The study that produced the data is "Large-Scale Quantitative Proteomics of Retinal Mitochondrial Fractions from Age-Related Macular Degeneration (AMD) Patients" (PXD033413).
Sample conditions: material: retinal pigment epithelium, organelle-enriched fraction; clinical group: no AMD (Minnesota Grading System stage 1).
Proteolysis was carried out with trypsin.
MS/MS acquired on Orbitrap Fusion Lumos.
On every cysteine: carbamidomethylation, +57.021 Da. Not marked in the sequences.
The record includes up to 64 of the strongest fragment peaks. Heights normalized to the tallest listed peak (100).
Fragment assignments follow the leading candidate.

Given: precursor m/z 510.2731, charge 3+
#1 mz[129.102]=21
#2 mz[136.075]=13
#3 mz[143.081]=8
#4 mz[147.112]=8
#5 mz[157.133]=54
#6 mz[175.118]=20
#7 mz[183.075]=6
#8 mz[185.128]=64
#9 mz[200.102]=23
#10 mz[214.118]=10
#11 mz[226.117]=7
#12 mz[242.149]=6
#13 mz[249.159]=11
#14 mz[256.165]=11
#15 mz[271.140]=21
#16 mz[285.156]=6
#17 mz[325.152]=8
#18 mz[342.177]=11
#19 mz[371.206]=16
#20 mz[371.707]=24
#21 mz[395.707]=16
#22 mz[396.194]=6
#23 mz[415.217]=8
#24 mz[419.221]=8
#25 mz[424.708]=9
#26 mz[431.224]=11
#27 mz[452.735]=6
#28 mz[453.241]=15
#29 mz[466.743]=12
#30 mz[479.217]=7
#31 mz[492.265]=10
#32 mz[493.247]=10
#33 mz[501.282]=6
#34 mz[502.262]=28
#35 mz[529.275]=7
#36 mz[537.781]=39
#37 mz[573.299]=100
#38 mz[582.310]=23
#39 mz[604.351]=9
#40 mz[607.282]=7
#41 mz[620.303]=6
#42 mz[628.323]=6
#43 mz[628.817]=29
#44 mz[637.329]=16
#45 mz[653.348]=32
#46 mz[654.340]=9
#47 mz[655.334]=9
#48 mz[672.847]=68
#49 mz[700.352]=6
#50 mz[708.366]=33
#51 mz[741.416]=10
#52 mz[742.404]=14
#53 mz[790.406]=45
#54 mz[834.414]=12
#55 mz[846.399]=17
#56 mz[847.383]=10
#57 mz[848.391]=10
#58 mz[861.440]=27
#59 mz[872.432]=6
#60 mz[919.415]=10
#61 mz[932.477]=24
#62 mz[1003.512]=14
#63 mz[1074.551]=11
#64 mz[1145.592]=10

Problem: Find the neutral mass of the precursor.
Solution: 1527.797 Da = 3 × (m/z − 1.00728).

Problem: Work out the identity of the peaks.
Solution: 143.08 internal-AA; 157.13 a2; 175.12 y1; 185.13 b2; 200.10 internal-AQ; 214.12 internal-AAA; 256.17 b3; 271.14 internal-AAQ; 285.16 internal-AAAA; 342.18 internal-AAQA; 395.71 y7++; 431.22 y8++; 466.74 y9++; 502.26 y10++; 537.78 y11++; 573.30 y12++; 582.31 y5; 628.82 y13-NH3++; 637.33 y13++; 653.35 y6; 672.85 y14++; 708.37 y15++; 790.41 y7; 861.44 y8; 932.48 y9; 1003.51 y10; 1074.55 y11; 1145.59 y12

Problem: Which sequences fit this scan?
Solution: LAAQAAAAAHAAQAHR
Match probability: 99%

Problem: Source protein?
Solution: Phosphatidylinositol 4-kinase type 2-alpha (PI4K2A, Q9BTU6), residues 84 to 99.